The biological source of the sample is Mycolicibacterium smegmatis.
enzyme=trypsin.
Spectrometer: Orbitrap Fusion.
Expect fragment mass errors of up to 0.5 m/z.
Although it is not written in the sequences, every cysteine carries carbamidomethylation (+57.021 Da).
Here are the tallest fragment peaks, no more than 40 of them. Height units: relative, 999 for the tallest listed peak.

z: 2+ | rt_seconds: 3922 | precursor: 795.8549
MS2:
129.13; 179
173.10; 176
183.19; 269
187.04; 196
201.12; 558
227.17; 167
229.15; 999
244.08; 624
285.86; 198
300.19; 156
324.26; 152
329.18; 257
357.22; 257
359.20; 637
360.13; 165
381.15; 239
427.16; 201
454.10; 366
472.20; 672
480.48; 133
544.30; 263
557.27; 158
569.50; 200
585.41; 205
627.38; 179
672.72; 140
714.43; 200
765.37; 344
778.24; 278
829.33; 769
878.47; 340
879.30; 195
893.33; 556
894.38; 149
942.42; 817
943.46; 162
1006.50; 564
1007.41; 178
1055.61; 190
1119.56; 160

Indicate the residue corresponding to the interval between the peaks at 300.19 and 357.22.
Observed difference: 57.03. Matching residue: glycine (G). Residue mass: 57.02.

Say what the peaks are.
y(1)-H2O: 129.13
a(2): 201.12
b(2): 229.15
b(3): 300.19
a(4): 329.18
b(4): 357.22
y(3): 381.15
b(5): 472.20
y(4): 544.30
a(6): 557.27
b(6): 585.41
y(6): 778.24
y(7): 893.33
y(7) isotope: 894.38
y(8): 1006.50
y(8) isotope: 1007.41
y(9): 1119.56

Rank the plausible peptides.
- LDAGDIIDSM[Oxidation]YM[Oxidation]SK (confidence 0.99)